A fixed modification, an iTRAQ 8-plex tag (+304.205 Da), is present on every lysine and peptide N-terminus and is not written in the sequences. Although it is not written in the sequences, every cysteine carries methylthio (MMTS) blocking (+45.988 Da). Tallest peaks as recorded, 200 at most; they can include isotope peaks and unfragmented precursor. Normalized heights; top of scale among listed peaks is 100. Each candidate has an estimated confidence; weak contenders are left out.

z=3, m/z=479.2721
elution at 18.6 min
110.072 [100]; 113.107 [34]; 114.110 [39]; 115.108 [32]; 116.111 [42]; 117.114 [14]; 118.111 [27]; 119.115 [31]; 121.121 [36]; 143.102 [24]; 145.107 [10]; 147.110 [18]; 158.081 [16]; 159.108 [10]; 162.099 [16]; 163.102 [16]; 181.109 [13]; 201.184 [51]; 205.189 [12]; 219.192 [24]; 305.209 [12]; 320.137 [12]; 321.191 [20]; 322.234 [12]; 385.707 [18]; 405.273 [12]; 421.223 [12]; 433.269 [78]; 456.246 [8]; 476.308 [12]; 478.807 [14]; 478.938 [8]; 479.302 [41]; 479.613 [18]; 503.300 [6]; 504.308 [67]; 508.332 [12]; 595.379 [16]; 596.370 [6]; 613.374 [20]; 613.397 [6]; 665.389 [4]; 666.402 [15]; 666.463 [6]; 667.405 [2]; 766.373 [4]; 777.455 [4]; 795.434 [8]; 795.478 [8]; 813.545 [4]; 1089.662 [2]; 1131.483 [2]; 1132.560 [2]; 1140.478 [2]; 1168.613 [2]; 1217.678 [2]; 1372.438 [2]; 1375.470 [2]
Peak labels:
508.332 y2+ +GK
595.379 y3+ +S
666.402 y4+ +A
795.434 y5+ +E
433.269 b1+ +Q
504.308 b2+ +A
321.191 b3++ +H
385.707 b4++ +E
421.223 b5++ +A
777.455 y5-H2O+
405.273 a1+
476.308 a2+
613.374 a3+
110.072 immonium H
305.209 intact tag
113.107 tag reporter
114.110 tag reporter
115.108 tag reporter
116.111 tag reporter
117.114 tag reporter
118.111 tag reporter
119.115 tag reporter
121.121 tag reporter
667.405 y4+ M+1
Best match: QAHEASGK [99%]
Modifications: only the fixed ones
Elemental formula: C47[13C]14H102N18[15N]2O19
Calculated monoisotopic mass: 1434.8040 Da
Mass error: -6.7 ppm
Cleavages seen: 6 of 7
Organism: Homo sapiens
Precursor neutral mass: 1434.794 Da
Order not shown by the fragments: G7-K8

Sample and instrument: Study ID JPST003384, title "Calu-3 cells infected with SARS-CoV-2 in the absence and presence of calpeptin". Species sampled: Homo sapiens. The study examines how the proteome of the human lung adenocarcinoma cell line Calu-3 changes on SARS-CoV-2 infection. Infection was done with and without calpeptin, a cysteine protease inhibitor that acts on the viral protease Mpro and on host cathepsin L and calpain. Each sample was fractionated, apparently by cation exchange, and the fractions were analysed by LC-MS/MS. For digestion, trypsin was used. Spectra from TripleTOF 5600.